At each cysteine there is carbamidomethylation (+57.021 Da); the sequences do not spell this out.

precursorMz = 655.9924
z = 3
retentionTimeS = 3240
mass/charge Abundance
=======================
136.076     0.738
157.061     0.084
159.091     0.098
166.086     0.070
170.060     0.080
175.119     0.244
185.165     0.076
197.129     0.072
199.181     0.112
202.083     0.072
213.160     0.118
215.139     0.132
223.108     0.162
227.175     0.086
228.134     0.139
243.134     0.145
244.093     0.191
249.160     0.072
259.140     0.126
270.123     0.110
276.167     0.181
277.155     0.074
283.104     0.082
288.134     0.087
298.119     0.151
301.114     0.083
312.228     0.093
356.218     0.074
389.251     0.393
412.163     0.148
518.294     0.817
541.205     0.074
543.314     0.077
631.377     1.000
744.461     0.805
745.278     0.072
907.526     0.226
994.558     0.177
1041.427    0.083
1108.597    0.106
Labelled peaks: nothing assigned
Possible identities: unidentified
Measured neutral mass: 1964.955 Da

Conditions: Conditions of this sample: organism: SEM1b microbial consortium (Ruminiclostridium thermocellum, Coprothermobacter proteolyticus, Methanothermobacter thermautotrophicus and others); material: cells from culture; medium: spruce cellulose medium; time: 38 h. The digest was prepared with trypsin. Tandem mass spectra were obtained on Q Exactive by means of HCD fragmentation.